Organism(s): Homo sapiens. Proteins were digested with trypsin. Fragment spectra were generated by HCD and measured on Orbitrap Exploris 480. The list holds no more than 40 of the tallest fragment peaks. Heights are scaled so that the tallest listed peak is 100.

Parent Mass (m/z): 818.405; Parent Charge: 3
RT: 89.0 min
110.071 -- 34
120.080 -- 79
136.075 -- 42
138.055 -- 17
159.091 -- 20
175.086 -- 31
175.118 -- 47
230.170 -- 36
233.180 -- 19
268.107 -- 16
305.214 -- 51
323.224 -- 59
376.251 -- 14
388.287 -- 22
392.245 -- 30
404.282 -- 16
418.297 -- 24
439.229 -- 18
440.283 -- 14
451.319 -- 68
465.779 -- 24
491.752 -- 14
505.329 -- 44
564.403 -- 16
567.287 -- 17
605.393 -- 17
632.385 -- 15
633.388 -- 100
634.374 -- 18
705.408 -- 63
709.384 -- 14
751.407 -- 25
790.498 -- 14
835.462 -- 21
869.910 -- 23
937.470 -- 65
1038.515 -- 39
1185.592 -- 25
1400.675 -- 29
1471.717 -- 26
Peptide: (tmtpro)-SLQW(ox)M(ox)AGGTFTGEALQYTR
P(correct): 90%
Mods: a TMTpro tag on the N-terminus, oxidation on W4 and oxidation on M5
Chemical formula: C102[13C]7H166N26[15N]2O34S
Bond coverage: 13 of 18
Organism: Homo sapiens
Residues whose order the peaks leave open: G7-T9, G12-E13, A14-L15, Y17-T18
Fragment matches:
  175.118 y_1+
  439.229 y_3+
  567.287 y_4+
  751.407 y_6+
  937.470 y_8+
  1038.515 y_9+
  1185.592 y_10+
  1400.675 y_13+
  1471.717 y_14+
  392.245 b_1+
  505.329 b_2+
  633.388 b_3+
  835.462 b_4+
  605.393 a_3+
  120.080 F immonium
  136.075 Y immonium
  159.091 W immonium
  305.214 tag ion